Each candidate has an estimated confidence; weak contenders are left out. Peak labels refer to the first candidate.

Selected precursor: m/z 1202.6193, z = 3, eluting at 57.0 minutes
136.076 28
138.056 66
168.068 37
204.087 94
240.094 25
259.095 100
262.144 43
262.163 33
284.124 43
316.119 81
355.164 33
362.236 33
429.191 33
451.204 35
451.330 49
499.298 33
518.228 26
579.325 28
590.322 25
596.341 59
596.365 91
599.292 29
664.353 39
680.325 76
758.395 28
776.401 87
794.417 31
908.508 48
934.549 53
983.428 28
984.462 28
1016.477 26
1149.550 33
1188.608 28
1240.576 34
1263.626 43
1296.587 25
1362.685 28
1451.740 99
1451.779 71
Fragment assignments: 136.076: imm Y, 355.164: int. PEQ, 362.236: b1, 499.298: y4, 518.228: int. PEQY, 579.325: y5-NH3, 596.341: y5, 758.395: b5-H2O, 776.401: b5, 934.549: y8, 1149.550: b8, 1263.626: b10, 1362.685: b11, 1451.779: y12
Matches:
#1 (+304.21)-GPSETPFEGGVFQLAFSVPEQYPLQPPQVR	90%
Precursor error: -4.1 ppm
Bond coverage: 9 of 29
Protein match: E2 ubiquitin-conjugating enzyme (Ahy_A10g048148, A0A445B4D0)
Residues: 46-75
Taxon: Arachis hypogaea
Precursor neutral mass: 3604.836 Da

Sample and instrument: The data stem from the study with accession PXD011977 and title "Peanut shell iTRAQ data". organism=Arachis hypogaea. Protease used: trypsin. Spectrometer: TripleTOF 5600.